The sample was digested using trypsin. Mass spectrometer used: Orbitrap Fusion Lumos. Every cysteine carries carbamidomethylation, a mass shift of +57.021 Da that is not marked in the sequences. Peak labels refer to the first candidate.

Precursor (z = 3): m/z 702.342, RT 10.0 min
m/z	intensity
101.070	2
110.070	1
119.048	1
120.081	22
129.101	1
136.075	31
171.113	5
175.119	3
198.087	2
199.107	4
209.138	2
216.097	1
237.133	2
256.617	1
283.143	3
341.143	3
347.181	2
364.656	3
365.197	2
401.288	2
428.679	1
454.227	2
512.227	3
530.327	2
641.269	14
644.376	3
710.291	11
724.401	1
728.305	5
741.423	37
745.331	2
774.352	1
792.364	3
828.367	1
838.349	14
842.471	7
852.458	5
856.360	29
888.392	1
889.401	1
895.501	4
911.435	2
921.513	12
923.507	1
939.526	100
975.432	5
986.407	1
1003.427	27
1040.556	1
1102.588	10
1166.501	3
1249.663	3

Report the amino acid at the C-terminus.
It is arginine (R).

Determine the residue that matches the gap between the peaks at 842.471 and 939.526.
The gap equals 97.055 and corresponds to proline (P), which has a residue mass of 97.053.

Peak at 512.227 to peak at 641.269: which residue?
Gap: 129.042 | Match: glutamate (E) | Residue mass: 129.043

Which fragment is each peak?
m/z 175.12: y1 +R
m/z 401.29: y3 +II
m/z 530.33: y4 +E
m/z 644.38: y5 +N
m/z 741.42: y6 +P
m/z 842.47: y7 +T
m/z 939.53: y8 +P
m/z 1102.59: y9 +Y
m/z 1249.66: y10 +F
m/z 237.13: b2 +HV
m/z 365.20: b3 +Q
m/z 512.23: b4 +M(+15.99)
m/z 256.62: b4^2
m/z 641.27: b5 +E
m/z 728.31: b6 +S
m/z 364.66: b6^2
m/z 856.36: b7 +Q
m/z 428.68: b7^2
m/z 1003.43: b8 +F
m/z 1166.50: b9 +Y
m/z 724.40: y6-NH3
m/z 921.51: y8-H2O
m/z 347.18: b3-H2O
m/z 710.29: b6-H2O
m/z 792.36: b7-CH4SO
m/z 838.35: b7-H2O
m/z 986.41: b8-NH3
m/z 209.14: a2
m/z 828.37: a7
m/z 975.43: a8
m/z 171.11: internal-PT-CO
m/z 198.09: internal-SQ-H2O
m/z 199.11: internal-PT
m/z 216.10: internal-SQ
m/z 341.14: internal-PNE
m/z 454.23: internal-PNEI
m/z 101.07: imm(Q)
m/z 110.07: imm(H)
m/z 120.08: imm(F)
m/z 136.08: imm(Y)

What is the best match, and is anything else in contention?
HVQM(+15.99)ESQFYPTPNEIIR (confident, 99%)

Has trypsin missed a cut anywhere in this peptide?
No missed cleavages.

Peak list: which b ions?
b2, b3, b4, b5, b6, b7, b8 and b9.

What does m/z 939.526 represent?
The ion observed at m/z 939.526 is y8. It represents the last 8 residues (PTPNEIIR), charge 1+.

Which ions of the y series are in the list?
y1, y3, y4, y5, y6, y7, y8, y9 and y10.